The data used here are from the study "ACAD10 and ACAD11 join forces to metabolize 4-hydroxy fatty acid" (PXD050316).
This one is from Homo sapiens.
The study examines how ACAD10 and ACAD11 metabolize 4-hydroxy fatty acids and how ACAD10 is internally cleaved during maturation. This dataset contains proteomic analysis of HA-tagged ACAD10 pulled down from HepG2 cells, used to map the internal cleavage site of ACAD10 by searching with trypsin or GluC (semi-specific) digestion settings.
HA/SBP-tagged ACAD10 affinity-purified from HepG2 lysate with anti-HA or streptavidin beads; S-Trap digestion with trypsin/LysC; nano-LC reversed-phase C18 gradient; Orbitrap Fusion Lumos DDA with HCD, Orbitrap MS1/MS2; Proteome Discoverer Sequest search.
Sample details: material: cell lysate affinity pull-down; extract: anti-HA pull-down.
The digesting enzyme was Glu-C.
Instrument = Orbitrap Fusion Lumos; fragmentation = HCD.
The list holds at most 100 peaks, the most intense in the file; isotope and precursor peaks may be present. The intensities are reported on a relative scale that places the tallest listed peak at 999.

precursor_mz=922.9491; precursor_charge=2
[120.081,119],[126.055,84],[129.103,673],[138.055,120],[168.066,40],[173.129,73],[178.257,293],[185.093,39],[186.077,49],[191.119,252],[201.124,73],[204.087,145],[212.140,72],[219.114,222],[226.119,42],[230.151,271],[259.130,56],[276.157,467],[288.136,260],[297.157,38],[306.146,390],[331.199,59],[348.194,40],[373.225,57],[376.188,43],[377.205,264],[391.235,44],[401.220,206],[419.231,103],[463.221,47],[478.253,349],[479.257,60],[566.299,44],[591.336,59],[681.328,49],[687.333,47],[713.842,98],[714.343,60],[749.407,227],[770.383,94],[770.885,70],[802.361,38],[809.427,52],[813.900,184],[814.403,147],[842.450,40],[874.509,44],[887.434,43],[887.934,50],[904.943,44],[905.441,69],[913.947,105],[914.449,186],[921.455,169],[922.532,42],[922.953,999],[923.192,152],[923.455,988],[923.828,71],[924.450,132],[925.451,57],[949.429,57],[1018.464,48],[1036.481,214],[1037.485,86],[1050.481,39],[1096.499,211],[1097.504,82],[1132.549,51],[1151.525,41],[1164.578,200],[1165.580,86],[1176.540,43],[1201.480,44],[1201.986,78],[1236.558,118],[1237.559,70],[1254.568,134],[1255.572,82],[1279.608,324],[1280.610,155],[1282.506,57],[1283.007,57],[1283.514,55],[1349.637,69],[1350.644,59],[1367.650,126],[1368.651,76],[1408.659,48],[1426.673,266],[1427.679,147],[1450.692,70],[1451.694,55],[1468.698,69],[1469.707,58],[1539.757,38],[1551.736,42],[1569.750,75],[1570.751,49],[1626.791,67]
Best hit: AFSLFDKDGDGTITTKE
Confidence in the match: confident
Error: -0.2 ppm
Share of listed intensity explained: 77%
Species: Homo sapiens
Residues the ladder does not order: D8-D10, G11-T12, K16-E17
Peak identities:
m/z 922.953: parent 2+
m/z 923.455: parent 2+ isotope
m/z 276.157: y2
m/z 306.146: b3
m/z 478.253: y4
m/z 1279.608: y12
m/z 230.151: internal-TK
m/z 1426.673: y13
m/z 377.205: y3
m/z 288.136: b3-H2O
m/z 191.119: a2
m/z 749.407: y7
m/z 219.114: b2
m/z 1036.481: y10
m/z 1096.499: b10
m/z 401.220: b4-H2O
m/z 1164.578: y11
m/z 914.449: parent-H2O 2+ isotope
m/z 813.900: y15 2+
m/z 1280.610: y12 isotope
m/z 1427.679: y13 isotope
m/z 814.403: y15 2+ isotope
m/z 1254.568: b12
m/z 1367.650: b13
m/z 120.081: Imm-F
m/z 1236.558: b12-H2O
m/z 913.947: parent-H2O 2+
m/z 419.231: b4
m/z 713.842: y13 2+
m/z 770.383: y14 2+
m/z 1165.580: y11 isotope
m/z 1037.485: y10 isotope
m/z 1255.572: b12 isotope
m/z 1097.504: b10 isotope
m/z 1368.651: b13 isotope
m/z 1569.750: b15
m/z 173.129: internal-SL-CO
m/z 201.124: internal-SL
m/z 212.140: internal-TK-H2O
m/z 1450.692: b14-H2O
m/z 770.885: y14 2+ isotope
m/z 1237.559: b12-H2O isotope
m/z 1468.698: b14
m/z 1349.637: b13-H2O
m/z 1626.791: y15
m/z 714.343: y13 2+ isotope
m/z 479.257: y4 isotope
m/z 1350.644: b13-H2O isotope
m/z 591.336: y5
m/z 331.199: internal-TTK
m/z 1469.707: b14 isotope
m/z 259.130: y2-NH3
m/z 1451.694: b14-H2O isotope
m/z 809.427: b7
m/z 887.934: y16 2+ isotope
m/z 1570.751: b15 isotope
m/z 681.328: b6
m/z 1018.464: y10-H2O
m/z 1408.659: y13-H2O
m/z 463.221: internal-SLFD
m/z 391.235: a4
m/z 566.299: b5
m/z 376.188: internal-LFD
m/z 887.434: y16 2+
m/z 1551.736: b15-H2O
m/z 348.194: internal-FSL
m/z 1539.757: y14